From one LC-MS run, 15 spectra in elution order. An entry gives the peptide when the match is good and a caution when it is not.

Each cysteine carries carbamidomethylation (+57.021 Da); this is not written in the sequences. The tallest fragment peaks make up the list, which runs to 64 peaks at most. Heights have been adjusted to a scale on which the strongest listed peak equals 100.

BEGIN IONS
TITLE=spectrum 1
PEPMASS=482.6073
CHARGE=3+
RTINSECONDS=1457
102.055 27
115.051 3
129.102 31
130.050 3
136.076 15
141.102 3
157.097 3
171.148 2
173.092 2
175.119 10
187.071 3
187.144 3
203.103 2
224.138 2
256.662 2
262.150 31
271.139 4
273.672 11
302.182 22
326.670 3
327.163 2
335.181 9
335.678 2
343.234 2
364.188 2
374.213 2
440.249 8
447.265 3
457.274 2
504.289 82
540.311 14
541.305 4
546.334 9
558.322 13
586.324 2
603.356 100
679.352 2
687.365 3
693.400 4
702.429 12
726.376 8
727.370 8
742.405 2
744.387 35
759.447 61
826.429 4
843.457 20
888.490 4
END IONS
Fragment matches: 102.06 imm(E); 129.10 GV-CO internal; 157.10 GV internal; 175.12 y1+; 187.07 EG internal; 262.15 y2+; 302.18 y4++; 335.18 b6-H2O++; 343.23 b3+; 364.19 b7-NH3++; 440.25 b4-NH3+; 457.27 b4+; 504.29 y3+; 540.31 b5-H2O+; 558.32 b5+; 603.36 y4+; 687.37 b6+; 702.43 y5+; 726.38 b7-H2O+; 744.39 b7+; 759.45 y6+; 826.43 b8-NH3+; 843.46 b8+; 888.49 y7+
Likeliest peptide: KTLNTEGVVK[+114.0429]SR [99%]
Bonds covered: 9 of 11

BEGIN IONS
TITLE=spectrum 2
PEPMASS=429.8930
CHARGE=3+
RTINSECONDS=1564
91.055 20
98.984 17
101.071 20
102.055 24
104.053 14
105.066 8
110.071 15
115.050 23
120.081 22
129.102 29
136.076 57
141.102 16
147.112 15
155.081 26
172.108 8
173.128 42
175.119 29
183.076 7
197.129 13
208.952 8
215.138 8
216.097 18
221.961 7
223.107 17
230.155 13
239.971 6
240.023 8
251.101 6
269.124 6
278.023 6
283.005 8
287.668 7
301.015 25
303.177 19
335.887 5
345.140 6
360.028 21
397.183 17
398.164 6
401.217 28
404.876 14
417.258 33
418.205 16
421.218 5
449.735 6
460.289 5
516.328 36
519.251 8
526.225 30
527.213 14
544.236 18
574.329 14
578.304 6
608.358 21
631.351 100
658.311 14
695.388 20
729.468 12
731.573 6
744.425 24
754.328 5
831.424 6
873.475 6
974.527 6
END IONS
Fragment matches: 101.07 a1+; 102.06 imm(E); 172.11 a2+; 175.12 y1+; 183.08 b2-NH3+; 269.12 b3-H2O+; 345.14 SQE internal; 397.18 b4-H2O+; 398.16 b4-NH3+; 417.26 y2+; 516.33 y3+; 526.23 b5-H2O+; 527.21 b5-NH3+; 544.24 b5+; 631.35 y4+; 744.43 y5+; 754.33 b7-H2O+; 873.48 y6+
Likeliest peptide: QASQELDVK[+114.0429]R [99%]
Bonds covered: 6 of 9

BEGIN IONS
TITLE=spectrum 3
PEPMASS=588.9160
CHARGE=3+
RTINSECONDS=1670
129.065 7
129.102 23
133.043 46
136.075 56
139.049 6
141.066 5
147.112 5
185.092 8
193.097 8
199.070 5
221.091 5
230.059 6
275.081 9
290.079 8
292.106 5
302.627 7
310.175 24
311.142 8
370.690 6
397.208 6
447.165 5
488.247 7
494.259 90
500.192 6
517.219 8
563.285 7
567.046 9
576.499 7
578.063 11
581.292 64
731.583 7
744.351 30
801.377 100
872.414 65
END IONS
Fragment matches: 129.07 AG internal; 129.10 y1-H2O+; 133.04 a1+; 136.08 imm(Y); 147.11 y1+; 185.09 SP internal; 193.10 GY-CO internal; 221.09 GY internal; 275.08 b2+; 290.08 CE internal; 302.63 b4++; 310.18 y2+; 397.21 y3+; 447.17 b6++; 494.26 y4+; 500.19 b3-NH3+; 517.22 b3+; 563.29 y5-H2O+; 581.29 y5+; 744.35 y6+; 801.38 y7+; 872.41 y8+
Likeliest peptide: CNK[+114.0429]SCEAGYSPSYK [99%]
Bonds covered: 11 of 13

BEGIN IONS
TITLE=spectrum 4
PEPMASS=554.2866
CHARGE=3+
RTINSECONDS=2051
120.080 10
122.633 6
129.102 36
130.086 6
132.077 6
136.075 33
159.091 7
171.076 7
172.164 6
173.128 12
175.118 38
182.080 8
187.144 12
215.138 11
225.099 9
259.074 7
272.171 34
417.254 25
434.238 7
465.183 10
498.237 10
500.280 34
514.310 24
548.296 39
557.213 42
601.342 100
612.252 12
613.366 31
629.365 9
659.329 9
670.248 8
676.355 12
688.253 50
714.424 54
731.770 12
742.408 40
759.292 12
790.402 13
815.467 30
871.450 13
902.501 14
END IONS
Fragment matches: 175.12 y1+; 417.25 y2+; 500.28 b4+; 548.30 y3+; 613.37 b5+; 659.33 y4-NH3+; 676.36 y4+; 742.41 b6+; 790.40 y5+; 871.45 b7+
Likeliest peptide: TRLELEENQMK[+114.0429]R [99%]
Bonds covered: 8 of 11

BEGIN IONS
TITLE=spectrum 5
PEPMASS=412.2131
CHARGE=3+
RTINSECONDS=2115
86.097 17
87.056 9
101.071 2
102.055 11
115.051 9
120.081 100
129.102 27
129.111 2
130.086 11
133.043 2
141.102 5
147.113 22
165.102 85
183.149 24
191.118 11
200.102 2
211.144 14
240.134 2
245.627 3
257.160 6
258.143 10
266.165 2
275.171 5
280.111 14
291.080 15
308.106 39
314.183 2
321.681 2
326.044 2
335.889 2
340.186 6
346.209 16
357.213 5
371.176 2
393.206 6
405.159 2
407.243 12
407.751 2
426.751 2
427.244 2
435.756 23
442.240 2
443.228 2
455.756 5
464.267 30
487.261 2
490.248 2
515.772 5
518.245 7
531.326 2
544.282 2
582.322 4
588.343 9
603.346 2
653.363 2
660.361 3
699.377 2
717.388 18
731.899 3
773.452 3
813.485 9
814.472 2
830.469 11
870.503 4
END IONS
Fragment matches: 86.10 imm(L/I); 101.07 imm(Q); 102.06 imm(E); 120.08 imm(F); 129.10 y1-H2O+; 130.09 y1-NH3+; 133.04 imm(C(cam)); 147.11 y1+; 183.15 PL-CO internal; 200.10 AQ internal; 211.14 PL internal; 257.16 y2-H2O+; 258.14 y2-NH3+; 275.17 y2+; 280.11 a2+; 308.11 b2+; 314.18 K[+114.0429]A internal; 340.19 PLE internal; 346.21 y3+; 371.18 CPL internal; 405.16 b3+; 442.24 K[+114.0429]AQ internal; 443.23 EK[+114.0429]A internal; 455.76 y7-NH3++; 464.27 y7++; 490.25 a4+; 518.25 b4+; 544.28 y8++; 582.32 PLEK[+114.0429] internal; 588.34 y4+; 653.36 PLEK[+114.0429]A internal; 699.38 y5-H2O+; 717.39 y5+; 830.47 y6+
Likeliest peptide: FCPLEK[+114.0429]AQK [99%]
Bonds covered: 8 of 8

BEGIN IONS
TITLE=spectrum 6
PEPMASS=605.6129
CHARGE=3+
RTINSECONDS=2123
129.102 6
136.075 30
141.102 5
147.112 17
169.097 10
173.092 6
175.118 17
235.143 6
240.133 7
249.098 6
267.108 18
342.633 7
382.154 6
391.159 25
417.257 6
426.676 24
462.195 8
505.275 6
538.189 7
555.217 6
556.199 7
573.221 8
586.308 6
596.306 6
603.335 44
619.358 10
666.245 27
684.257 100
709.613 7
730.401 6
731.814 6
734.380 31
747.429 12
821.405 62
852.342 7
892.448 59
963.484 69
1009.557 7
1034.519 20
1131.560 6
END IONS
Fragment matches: 141.10 PA-CO internal; 169.10 PA internal; 175.12 y1+; 240.13 PAA internal; 249.10 b2-H2O+; 267.11 b2+; 342.63 b6++; 382.15 b7-H2O++; 391.16 b7++; 417.26 y2+; 426.68 b8++; 462.20 b9++; 538.19 b5-H2O+; 556.20 b5+; 586.31 y3-NH3+; 603.34 y3+; 666.25 b6-H2O+; 684.26 b6+; 734.38 y4+; 821.41 y5+; 852.34 b8+; 892.45 y6+; 963.48 y7+; 1034.52 y8+; 1131.56 y9+
Likeliest peptide: EHSSDQPAAASMWK[+114.0429]R [99%]
Bonds covered: 11 of 14

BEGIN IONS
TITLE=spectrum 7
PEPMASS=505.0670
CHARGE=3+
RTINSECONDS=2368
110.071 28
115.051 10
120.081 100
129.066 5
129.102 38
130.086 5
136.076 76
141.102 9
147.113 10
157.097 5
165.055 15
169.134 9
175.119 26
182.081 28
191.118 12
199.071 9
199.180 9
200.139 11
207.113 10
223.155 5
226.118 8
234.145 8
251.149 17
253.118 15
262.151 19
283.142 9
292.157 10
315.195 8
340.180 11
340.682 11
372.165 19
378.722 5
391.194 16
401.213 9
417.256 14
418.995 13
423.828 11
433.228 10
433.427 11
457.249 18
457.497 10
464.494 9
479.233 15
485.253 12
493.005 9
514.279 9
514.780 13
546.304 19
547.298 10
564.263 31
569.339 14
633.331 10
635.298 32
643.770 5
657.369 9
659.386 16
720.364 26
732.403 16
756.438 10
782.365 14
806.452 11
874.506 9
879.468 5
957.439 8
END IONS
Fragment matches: none made
Likeliest peptide: unidentified

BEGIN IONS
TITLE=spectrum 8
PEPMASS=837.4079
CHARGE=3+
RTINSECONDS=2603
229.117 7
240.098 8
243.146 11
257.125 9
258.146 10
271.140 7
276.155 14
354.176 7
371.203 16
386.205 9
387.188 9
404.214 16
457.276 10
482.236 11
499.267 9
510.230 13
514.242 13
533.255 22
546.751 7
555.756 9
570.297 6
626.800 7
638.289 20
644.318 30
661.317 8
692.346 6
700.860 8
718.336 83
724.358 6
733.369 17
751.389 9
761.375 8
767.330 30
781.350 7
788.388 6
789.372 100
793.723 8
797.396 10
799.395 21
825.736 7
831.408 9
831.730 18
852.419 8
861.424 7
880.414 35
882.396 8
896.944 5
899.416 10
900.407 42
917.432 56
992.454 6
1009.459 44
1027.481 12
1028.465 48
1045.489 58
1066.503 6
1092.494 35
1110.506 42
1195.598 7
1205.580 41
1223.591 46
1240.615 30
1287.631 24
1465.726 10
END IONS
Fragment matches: 229.12 b2+; 257.13 QQ internal; 258.15 a3+; 276.16 y2+; 371.20 K[+114.0429]Q internal; 386.21 y3-H2O+; 387.19 y3-NH3+; 404.21 y3+; 457.28 TLK[+114.0429] internal; 482.24 a5+; 510.23 b5+; 514.24 y9-H2O++; 533.26 y4+; 546.75 b10-H2O++; 555.76 b10++; 570.30 K[+114.0429]QQA internal; 638.29 b6+; 644.32 y10++; 661.32 y5+; 692.35 y11-NH3++; 700.86 y11++; 718.34 y6+; 724.36 b12-H2O++; 733.37 b12++; 751.39 y12++; 761.38 y19+++; 767.33 b7+; 788.39 b13-H2O++; 789.37 y7+; 797.40 b13++; 831.41 prec-H2O+++; 831.73 prec-NH3+++; 852.42 b14-H2O++; 861.42 b14++; 880.41 b8+; 896.94 b15++; 899.42 y8-H2O+; 900.41 y8-NH3+; 917.43 y8+; 1009.46 b9+; 1027.48 y9-H2O+; 1028.47 y9-NH3+; 1045.49 y9+; 1092.49 b10-H2O+; 1110.51 b10+; 1195.60 a11+; 1205.58 b11-H2O+; 1223.59 b11+; 1287.63 y10+; 1465.73 b12+
Likeliest peptide: LDGSHQELETLK[+114.0429]QQAGQEQEK [99%]
Bonds covered: 16 of 20

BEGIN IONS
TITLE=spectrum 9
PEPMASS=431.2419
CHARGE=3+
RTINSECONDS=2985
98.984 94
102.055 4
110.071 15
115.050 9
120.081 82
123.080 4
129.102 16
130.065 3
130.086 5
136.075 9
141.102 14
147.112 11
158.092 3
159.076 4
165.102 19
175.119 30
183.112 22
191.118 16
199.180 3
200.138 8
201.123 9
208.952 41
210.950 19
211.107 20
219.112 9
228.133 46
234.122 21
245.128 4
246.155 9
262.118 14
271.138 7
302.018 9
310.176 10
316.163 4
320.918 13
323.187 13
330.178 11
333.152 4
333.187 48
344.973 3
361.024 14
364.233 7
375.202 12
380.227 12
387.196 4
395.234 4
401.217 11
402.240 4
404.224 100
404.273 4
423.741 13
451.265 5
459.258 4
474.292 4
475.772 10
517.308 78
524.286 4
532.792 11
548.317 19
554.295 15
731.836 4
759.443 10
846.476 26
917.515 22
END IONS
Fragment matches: 120.08 imm(F); 158.09 y1-NH3+; 159.08 AS internal; 175.12 y1+; 191.12 FA-CO internal; 200.14 a2+; 211.11 b2-NH3+; 219.11 FA internal; 228.13 b2+; 234.12 NF-CO internal; 246.16 y2+; 262.12 NF internal; 316.16 y3-NH3+; 330.18 SK[+114.0429] internal; 333.15 NFA internal; 333.19 y3+; 375.20 b3+; 380.23 y6++; 387.20 y4-NH3+; 404.22 y4+; 423.74 y7++; 459.26 y8++; 517.31 y5+; 524.29 y9-NH3++; 532.79 y9++; 759.44 y6+; 846.48 y7+; 917.52 y8+
Likeliest peptide: LNFASK[+114.0429]LASAR [99%]
Bonds covered: 9 of 10

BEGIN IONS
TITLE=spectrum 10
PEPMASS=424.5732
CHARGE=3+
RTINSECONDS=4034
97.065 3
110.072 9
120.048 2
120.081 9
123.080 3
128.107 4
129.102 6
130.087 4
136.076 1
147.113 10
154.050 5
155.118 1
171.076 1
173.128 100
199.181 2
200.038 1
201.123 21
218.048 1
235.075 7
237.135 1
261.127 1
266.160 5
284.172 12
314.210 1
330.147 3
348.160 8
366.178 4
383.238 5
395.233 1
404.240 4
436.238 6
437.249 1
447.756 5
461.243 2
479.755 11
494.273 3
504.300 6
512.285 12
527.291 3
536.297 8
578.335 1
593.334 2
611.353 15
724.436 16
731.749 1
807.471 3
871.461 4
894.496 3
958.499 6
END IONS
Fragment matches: 110.07 imm(H); 129.10 y1-H2O+; 130.09 y1-NH3+; 147.11 y1+; 173.13 a2+; 201.12 b2+; 235.08 SM[+15.9949] internal; 237.14 VH internal; 261.13 M[+15.9949]L internal; 266.16 y2-H2O+; 284.17 y2+; 314.21 b3+; 330.15 LSM[+15.9949]-H2O internal; 348.16 LSM[+15.9949] internal; 366.18 EVH internal; 383.24 y3+; 404.24 y7-CH4SO++; 436.24 y7++; 447.76 y8-CH4SO++; 461.24 LLSM[+15.9949] internal; 479.76 y8++; 494.27 y4-H2O+; 504.30 y9-CH4SO++; 512.29 y4+; 527.29 y9-H2O++; 536.30 y9++; 593.33 y5-H2O+; 611.35 y5+; 724.44 y6+; 807.47 y7-CH4SO+; 958.50 y8+
Likeliest peptide: SLLSM[+15.9949]LVEVHK [99%]
Bonds covered: 9 of 10

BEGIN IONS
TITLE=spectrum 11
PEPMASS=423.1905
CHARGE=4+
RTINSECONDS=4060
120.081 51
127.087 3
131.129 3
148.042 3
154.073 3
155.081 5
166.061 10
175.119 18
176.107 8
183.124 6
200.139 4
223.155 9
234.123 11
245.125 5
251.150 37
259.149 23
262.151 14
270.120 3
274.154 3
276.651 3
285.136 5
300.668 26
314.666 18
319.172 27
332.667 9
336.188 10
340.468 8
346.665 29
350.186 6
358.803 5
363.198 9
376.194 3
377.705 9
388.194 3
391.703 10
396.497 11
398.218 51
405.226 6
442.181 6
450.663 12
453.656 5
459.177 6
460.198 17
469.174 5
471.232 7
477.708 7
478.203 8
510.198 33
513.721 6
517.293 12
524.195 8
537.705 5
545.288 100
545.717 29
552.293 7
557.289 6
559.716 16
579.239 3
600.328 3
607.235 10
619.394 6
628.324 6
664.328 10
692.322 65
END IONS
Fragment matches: none made
Likeliest peptide: none found

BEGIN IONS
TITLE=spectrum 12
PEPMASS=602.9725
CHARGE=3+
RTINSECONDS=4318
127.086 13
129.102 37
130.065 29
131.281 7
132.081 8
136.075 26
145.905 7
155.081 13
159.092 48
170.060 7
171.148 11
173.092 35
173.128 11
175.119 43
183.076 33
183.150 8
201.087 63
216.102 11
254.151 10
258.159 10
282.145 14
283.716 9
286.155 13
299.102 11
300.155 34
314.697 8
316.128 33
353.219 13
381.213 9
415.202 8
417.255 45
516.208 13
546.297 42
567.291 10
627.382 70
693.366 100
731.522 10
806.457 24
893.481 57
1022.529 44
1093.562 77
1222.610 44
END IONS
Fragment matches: 159.09 imm(W); 173.09 a2+; 175.12 y1+; 183.08 b2-H2O+; 201.09 b2+; 258.16 VW-CO internal; 282.15 b3-H2O+; 286.16 VW internal; 300.16 b3+; 316.13 WE internal; 381.21 b4-H2O+; 417.26 y2+; 516.21 WEAE internal; 546.30 y3+; 567.29 b5-H2O+; 693.37 y4+; 806.46 y5+; 893.48 y6+; 1022.53 y7+; 1093.56 y8+; 1222.61 y9+
Likeliest peptide: EAVVWEAESLFEK[+114.0429]R [99%]
Bonds covered: 11 of 13

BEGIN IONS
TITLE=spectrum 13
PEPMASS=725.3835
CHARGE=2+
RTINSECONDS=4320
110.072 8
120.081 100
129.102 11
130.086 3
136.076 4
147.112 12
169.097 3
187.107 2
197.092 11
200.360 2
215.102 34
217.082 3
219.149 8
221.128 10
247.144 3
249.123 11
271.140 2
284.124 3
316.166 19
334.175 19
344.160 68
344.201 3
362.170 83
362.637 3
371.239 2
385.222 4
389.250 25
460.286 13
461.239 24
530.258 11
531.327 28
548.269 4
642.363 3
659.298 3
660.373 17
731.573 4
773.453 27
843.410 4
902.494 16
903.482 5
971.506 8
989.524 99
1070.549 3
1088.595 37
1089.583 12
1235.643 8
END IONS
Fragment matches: 120.08 imm(F); 129.10 y1-H2O+; 130.09 y1-NH3+; 147.11 y1+; 187.11 a2+; 197.09 b2-H2O+; 215.10 b2+; 217.08 SE internal; 219.15 FV-CO internal; 221.13 TF-CO internal; 247.14 FV internal; 249.12 TF internal; 334.18 a3+; 344.16 b3-H2O+; 362.17 b3+; 371.24 y2-H2O+; 389.25 y2+; 460.29 y3+; 461.24 b4+; 530.26 b5-H2O+; 531.33 y4+; 548.27 b5+; 659.30 b6-H2O+; 773.45 y6+; 902.49 y7+; 971.51 y8-H2O+; 989.52 y8+; 1088.60 y9+
Likeliest peptide: [+42.0106]-ATFVSELEAAK[+114.0429]K [99%]
Bonds covered: 9 of 11

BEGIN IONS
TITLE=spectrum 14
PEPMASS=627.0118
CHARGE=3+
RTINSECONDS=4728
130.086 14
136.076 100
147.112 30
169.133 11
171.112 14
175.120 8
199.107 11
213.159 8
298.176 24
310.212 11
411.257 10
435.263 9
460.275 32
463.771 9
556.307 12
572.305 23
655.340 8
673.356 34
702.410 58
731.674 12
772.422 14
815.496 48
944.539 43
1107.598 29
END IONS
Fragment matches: 130.09 y1-NH3+; 136.08 imm(Y); 147.11 y1+; 171.11 a2+; 199.11 b2+; 213.16 VL internal; 298.18 b3+; 310.21 PVL internal; 411.26 b4+; 460.28 y4+; 463.77 y7-H2O++; 556.31 IK[+114.0429]EA internal; 572.31 PVLFD internal; 655.34 b6-H2O+; 673.36 b6+; 702.41 y5+; 772.42 b7+; 815.50 y6+; 944.54 y7+; 1107.60 y8+
Likeliest peptide: TPVLFDVYEIK[+114.0429]EAIK [99%]
Bonds covered: 10 of 14

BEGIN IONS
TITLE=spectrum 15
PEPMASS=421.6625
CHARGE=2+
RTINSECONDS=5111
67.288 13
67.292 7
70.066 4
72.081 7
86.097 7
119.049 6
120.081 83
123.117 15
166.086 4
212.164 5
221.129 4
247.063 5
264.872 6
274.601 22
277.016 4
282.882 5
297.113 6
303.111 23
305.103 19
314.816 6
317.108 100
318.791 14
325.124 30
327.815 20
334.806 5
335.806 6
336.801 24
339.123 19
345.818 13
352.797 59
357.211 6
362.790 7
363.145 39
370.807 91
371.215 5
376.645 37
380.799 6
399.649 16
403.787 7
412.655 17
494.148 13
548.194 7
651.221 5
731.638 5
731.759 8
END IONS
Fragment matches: none made
Likeliest peptide: no reliable match

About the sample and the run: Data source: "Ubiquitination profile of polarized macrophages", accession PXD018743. The origin of the sample is Mus musculus. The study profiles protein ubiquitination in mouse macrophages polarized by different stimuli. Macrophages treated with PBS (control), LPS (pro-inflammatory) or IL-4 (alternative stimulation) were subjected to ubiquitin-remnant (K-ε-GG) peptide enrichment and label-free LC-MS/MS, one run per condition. Urea lysis, DTT reduction, iodoacetamide alkylation, trypsin digestion, C18 desalting, K-ε-GG antibody enrichment (PTMScan); nanoLC on 30 cm C18 column, Q Exactive Plus data-dependent top 10, positive mode. Recorded for this sample: material: macrophages; treatment: vehicle (PBS); extract: K-ε-GG ubiquitin remnant peptide enrichment. The protein sample was treated with trypsin for digestion. Fragmented using HCD.